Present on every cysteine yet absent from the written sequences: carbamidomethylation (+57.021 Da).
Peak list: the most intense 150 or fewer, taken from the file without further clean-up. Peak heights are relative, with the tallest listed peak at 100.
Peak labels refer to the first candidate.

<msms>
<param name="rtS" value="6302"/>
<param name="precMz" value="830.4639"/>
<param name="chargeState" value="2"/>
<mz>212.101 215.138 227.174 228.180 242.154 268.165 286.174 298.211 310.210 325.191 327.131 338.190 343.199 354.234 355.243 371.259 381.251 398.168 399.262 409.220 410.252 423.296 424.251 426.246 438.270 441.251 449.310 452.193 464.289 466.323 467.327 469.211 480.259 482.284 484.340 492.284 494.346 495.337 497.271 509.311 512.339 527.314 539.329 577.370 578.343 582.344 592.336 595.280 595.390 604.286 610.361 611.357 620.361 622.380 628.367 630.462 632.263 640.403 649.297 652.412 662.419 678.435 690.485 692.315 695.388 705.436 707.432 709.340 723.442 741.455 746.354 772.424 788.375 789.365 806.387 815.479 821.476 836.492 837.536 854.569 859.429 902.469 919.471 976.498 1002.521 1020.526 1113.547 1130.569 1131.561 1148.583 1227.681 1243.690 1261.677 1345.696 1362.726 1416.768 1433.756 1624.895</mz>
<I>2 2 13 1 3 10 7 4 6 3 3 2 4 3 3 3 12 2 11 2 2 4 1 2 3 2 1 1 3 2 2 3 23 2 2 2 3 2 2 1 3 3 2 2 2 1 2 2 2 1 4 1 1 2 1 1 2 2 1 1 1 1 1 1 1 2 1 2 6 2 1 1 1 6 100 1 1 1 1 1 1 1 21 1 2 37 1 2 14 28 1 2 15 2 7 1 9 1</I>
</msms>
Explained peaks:
338.190	y2 +YR
409.220	y3 +A
480.259	y4 +A
595.280	y5 +D
709.340	y6 +N
806.387	y7 +P
919.471	y8 +I
1020.526	y9 +T
1148.583	y10 +Q
1261.677	y11 +L
1362.726	y12 +T
1433.756	y13 +A
227.174	b2 +IL
298.211	b3 +A
399.262	b4 +T
512.339	b5 +L
640.403	b6 +Q
741.455	b7 +T
692.315	y6-NH3
788.375	y7-H2O
789.365	y7-NH3
1002.521	y9-H2O
1130.569	y10-H2O
1131.561	y10-NH3
1345.696	y12-NH3
381.251	b4-H2O
494.346	b5-H2O
622.380	b6-H2O
723.442	b7-H2O
215.138	internal TL
325.191	internal IPN
327.131	internal PND
343.199	internal TLQ
398.168	internal PNDA
469.211	internal PNDAA
228.180	b2 13C
Interpretation: ILATLQTIPNDAAYR (firm)
Chemical formula: C74H122N20O23
Mass error: +8.5 ppm
Precursor neutral mass: 1658.913 Da
Residues whose order the peaks leave open: Y14-R15

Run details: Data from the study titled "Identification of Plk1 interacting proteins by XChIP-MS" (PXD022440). Sample from Xenopus laevis. Experimental condition: material: chromatin immunoprecipitate from sperm nuclei replicated in egg extract; extract: formaldehyde cross-linked chromatin immunoprecipitation, in-gel tryptic digest. The peptides come from proteins digested with trypsin. The spectra were recorded on TripleTOF 4600.